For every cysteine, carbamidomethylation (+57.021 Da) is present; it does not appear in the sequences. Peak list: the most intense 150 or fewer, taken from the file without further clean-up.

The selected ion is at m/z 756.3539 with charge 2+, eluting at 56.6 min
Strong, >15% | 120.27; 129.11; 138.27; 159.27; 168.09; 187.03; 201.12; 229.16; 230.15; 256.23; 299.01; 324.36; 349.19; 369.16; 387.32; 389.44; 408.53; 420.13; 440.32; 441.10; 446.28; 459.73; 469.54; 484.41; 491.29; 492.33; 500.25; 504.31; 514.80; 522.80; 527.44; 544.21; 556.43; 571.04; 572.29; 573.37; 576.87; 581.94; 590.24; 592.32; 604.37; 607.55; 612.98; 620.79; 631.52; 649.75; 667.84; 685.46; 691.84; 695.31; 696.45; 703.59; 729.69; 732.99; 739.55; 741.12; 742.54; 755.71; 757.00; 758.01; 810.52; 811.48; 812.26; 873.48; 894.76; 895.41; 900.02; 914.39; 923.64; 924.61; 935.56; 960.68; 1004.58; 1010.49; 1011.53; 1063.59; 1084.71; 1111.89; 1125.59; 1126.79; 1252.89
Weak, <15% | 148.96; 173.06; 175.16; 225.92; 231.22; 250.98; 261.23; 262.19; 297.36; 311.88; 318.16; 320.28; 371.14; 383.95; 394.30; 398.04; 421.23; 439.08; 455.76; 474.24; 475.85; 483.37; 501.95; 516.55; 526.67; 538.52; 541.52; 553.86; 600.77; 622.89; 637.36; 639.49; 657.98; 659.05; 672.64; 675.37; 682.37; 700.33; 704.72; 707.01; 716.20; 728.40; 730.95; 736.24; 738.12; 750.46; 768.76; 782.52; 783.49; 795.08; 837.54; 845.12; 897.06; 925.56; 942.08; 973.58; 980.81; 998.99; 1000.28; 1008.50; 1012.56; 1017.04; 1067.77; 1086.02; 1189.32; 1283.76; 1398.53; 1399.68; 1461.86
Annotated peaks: 810.52 [y8] | 695.31 [y7] | 923.64 [y9] | 491.29 [y5] | 1010.49 [y10] | 229.16 [b2] | 201.12 [a2] | 420.13 [y4] | 924.61 [y9 M+1] | 120.27 [imm F] | 1125.59 [y11] | 369.16 [b4-H2O] | 387.32 [b4] | 349.19 [y3] | 262.19 [y2] | 175.16 [y1] | 1398.53 [y14] | 1399.68 [y14 M+1] | 1283.76 [y13] | 474.24 [a5 or y5-NH3]
Leading candidate: IDGTDSLDGFAASSR
Confidence in the match: 0.99
Other possibilities: none
Modified residues: none; Formula: C62H98N18O26; Calculated mass: 1510.6900 Da; Cleavages seen: 12 of 14; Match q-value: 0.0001; Precursor neutral mass: 1510.693 Da; Order taken from the database: G3-T4, G9-F10

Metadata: The analysed material came from Methylorubrum extorquens PA1. Experimental condition: strain: PA1; material: bacterial cells; setting: in planta (Arabidopsis thaliana phyllosphere). Proteins were proteolysed with trypsin. Note that the data were acquired on Orbitrap Fusion with HCD fragmentation. Fragments were measured at unit resolution, so match them within 0.5 m/z.